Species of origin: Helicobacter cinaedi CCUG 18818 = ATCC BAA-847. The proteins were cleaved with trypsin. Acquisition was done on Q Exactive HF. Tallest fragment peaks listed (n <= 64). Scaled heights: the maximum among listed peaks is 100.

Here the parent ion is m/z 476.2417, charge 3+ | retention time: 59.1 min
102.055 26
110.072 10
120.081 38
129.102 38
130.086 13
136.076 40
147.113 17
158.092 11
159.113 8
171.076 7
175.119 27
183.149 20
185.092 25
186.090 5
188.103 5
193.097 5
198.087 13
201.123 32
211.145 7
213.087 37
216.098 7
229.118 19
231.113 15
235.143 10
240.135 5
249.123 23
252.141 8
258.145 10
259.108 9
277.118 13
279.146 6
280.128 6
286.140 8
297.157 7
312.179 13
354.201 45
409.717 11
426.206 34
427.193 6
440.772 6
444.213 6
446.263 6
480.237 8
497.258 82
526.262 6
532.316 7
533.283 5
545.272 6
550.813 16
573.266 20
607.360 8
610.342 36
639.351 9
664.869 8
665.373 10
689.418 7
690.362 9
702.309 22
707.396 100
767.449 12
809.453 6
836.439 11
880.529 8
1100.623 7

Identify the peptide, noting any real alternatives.
QSVEFEPLANHR
Confidence: 99%
Other possibilities: none close

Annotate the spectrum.
102.055  immonium E
110.072  immonium H
120.081  immonium F
158.092  y1-NH3
175.119  y1
183.149  int PL-CO
186.090  int AN
188.103  a2
198.087  b2-H2O
201.123  int VE-CO
211.145  int PL
216.098  b2
229.118  int VE
249.123  int EF-CO
259.108  int EF-H2O
277.118  int EF
297.157  b3-H2O
312.179  y2
354.201  y6^2+
409.717  y7-H2O^2+
444.213  b4
480.237  y4-NH3
497.258  y4
533.283  int PLANH
573.266  b5-H2O
610.342  y5
702.309  b6-H2O
707.396  y6
836.439  y7

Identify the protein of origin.
SH3b domain-containing protein (HCBAA847_0417, A0AAI8QGE8), residues 373 to 384; it is shared, with other genes numbering 1.

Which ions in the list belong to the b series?
b2 and b4.